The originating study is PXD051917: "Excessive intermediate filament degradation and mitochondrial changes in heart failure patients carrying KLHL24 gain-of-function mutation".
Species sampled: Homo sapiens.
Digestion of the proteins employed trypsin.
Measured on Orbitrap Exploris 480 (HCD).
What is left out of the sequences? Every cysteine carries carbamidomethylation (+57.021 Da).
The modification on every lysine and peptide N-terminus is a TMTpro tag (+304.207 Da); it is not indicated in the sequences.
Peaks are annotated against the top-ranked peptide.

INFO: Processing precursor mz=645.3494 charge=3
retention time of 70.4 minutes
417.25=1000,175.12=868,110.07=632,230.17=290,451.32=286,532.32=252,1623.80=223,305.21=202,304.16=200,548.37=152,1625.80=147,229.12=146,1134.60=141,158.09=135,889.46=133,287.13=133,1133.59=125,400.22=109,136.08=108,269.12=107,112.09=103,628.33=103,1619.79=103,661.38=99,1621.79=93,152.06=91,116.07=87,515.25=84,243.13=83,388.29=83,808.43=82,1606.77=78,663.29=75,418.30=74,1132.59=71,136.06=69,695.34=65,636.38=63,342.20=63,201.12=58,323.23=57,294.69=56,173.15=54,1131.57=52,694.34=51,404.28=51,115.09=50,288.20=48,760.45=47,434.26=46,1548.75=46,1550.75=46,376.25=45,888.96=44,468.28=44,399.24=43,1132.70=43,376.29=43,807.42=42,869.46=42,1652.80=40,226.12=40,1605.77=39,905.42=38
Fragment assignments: 112.09 = immonium R-17 | 136.08 = immonium Y | 158.09 = y(1)-17 | 175.12 = y(1) | 287.13 = y(2)-17 | 304.16 = y(2) | 305.21 = tag ion | 468.28 = b(1) | 636.38 = b(5)^2 | 663.29 = y(5) | 807.42 = b(8)-17^2 | 905.42 = y(7)
Peptide call: YEKLETEEER
Estimated probability: 99%
Mods: only the fixed ones; Molecular formula: C72[13C]14H138N16[15N]4O29; Matched intensity: 25%; Backbone bonds with an ion: 5 of 9; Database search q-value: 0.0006; Source protein: Beta-adrenergic receptor kinase 1 (GRK2, P25098); Taxon: Homo sapiens; Precursor neutral mass: 1933.026 Da